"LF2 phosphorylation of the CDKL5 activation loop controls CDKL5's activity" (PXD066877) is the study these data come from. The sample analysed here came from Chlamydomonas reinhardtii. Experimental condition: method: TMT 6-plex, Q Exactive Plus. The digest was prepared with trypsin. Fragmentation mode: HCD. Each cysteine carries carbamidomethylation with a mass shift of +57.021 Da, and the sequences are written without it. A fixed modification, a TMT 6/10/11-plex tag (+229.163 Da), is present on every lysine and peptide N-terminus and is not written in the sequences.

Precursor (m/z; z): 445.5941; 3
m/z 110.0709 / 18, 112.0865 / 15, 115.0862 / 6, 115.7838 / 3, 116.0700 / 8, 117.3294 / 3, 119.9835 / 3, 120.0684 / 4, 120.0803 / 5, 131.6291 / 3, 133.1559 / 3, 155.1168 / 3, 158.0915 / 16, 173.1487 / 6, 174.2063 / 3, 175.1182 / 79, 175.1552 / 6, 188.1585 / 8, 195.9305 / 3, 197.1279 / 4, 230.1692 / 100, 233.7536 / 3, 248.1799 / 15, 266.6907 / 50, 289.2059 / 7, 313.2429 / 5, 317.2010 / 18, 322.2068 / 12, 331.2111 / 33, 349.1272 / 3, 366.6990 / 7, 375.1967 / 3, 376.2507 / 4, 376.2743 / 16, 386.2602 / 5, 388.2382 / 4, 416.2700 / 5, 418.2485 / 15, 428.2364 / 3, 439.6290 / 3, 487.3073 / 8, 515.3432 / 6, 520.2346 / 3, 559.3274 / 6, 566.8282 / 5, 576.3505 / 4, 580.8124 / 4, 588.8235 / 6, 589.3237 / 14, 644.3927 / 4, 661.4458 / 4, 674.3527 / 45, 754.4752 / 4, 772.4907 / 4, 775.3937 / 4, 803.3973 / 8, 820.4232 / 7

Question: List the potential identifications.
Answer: SELDEKR
Confidence: probable
Could also be: none

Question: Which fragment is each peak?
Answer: R-NH3 immonium (112.0865); y(1)-NH3 (158.0915); y(1) (175.1182); cleaved tag (230.1692); y(2)²⁺ (266.6907); a(1) (289.2059); b(1) (317.2010); y(3)-H2O²⁺ (322.2068); y(3)²⁺ (331.2111); a(2) (418.2485); b(2)-H2O (428.2364); int. EK (487.3073); y(2)-NH3 (515.3432); b(3) (559.3274); y(3)-NH3 (644.3927); b(4) (674.3527); b(5) (803.3973)